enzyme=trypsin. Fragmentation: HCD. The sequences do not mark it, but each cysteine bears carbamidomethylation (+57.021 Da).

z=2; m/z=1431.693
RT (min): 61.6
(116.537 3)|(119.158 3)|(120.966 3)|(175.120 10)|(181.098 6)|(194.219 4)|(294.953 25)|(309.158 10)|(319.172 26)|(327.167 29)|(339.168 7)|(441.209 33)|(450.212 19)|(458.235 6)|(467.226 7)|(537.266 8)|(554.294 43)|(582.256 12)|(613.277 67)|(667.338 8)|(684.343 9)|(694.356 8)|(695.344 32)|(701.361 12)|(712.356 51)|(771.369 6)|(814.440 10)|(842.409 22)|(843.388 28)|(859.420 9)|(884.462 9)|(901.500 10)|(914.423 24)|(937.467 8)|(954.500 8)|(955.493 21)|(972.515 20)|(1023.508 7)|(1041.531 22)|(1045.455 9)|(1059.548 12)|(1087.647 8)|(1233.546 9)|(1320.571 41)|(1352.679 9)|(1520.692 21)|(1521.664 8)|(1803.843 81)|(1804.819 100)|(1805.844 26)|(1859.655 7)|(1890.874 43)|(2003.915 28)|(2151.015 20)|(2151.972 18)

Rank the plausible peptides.
ASPTQNLFLSPWSISSTMAMVYMGSR (0.99)

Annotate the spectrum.
1803.84 (y16) | 613.28 (y5) | 712.36 (b7) | 1890.87 (y17) | 554.29 (internal PTQNL) | 1320.57 (y12) | 441.21 (internal PTQN) | 695.34 (b7-NH3) | 327.17 (internal PTQ) | 2003.92 (y18) | 843.39 (y7) | 319.17 (y3) | 914.42 (y8) | 842.41 (b8-NH3) | 1041.53 (b10-H2O) | 955.49 (b9-NH3) | 1520.69 (y14) | 972.52 (b9) | 2151.02 (b20) | 450.21 (y4) | 1059.55 (b10) | 701.36 (internal PTQNLF) | 582.26 (b6-NH3) | 309.16 (internal PTQ-H2O) | 175.12 (y1) | 1233.55 (y11) | 859.42 (b8) | 1045.46 (y9) | 954.50 (b9-H2O) | 694.36 (b7-H2O) | 339.17 (b4-H2O) | 467.23 (b5-H2O)

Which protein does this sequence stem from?
Plasminogen activator inhibitor 2 (SERPINB2, P05120), residues 22 to 47.